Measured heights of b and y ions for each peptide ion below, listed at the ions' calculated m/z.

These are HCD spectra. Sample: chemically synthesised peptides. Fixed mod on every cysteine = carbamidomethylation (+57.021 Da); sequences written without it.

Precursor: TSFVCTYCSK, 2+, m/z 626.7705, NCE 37
147.113 132 y1+
189.087 387 b2+
234.145 319 y2+
336.155 175 b3+
394.175 984 y3+
409.662 40 y6++
435.224 18 b4+
459.196 9 y7++
557.239 498 y4+
658.286 477 y5+
818.317 999 y6+
917.386 372 y7+
1064.454 89 y8+
1151.486 21 y9+

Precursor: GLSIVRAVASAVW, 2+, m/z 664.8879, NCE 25
171.113 48 b2+
205.097 999 y1+
258.145 96 b3+
304.166 407 y2+
349.221 4 b7++
371.229 11 b4+
375.203 26 y3+
398.756 19 b8++
434.274 43 b9++
462.235 50 y4+
470.297 10 b5+
477.790 163 b10++
513.309 290 b11++
533.272 47 y5+
562.843 117 b12++
626.398 39 b6+
632.340 10 y6+
697.436 48 b7+
703.377 8 y7+
796.504 183 b8+
859.478 27 y8+
867.541 167 b9+
954.573 125 b10+
958.547 33 y9+
1025.610 737 b11+
1071.631 9 y10+
1124.679 822 b12+
1158.663 23 y11+

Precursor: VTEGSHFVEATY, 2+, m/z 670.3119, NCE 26
182.081 892 y1+
201.123 227 b2+
283.129 833 y2+
330.166 11 b3+
354.166 55 y3+
379.677 13 b7++
474.219 6 b5+
483.209 38 y4+
493.733 134 b9++
529.251 185 b10++
579.775 184 b11++
582.277 7 y5+
611.278 106 b6+
620.778 11 y11++
729.345 18 y6+
758.347 280 b7+
857.415 451 b8+
866.404 8 y7+
953.436 10 y8+
986.458 566 b9+
1010.458 56 y9+
1057.495 999 b10+
1139.500 135 y10+
1158.543 389 b11+
1240.548 63 y11+

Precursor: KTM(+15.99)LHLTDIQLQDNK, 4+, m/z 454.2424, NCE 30
131.081 19 y2++
147.113 374 y1+
261.156 198 y2+
370.710 37 b6++
376.183 113 y3+
377.185 28 b3+
421.234 95 b7++
478.747 999 b8++
504.241 163 y4+
535.289 253 b9++
599.318 194 b10++
617.325 276 y5+
627.328 99 b5+
956.487 82 b8+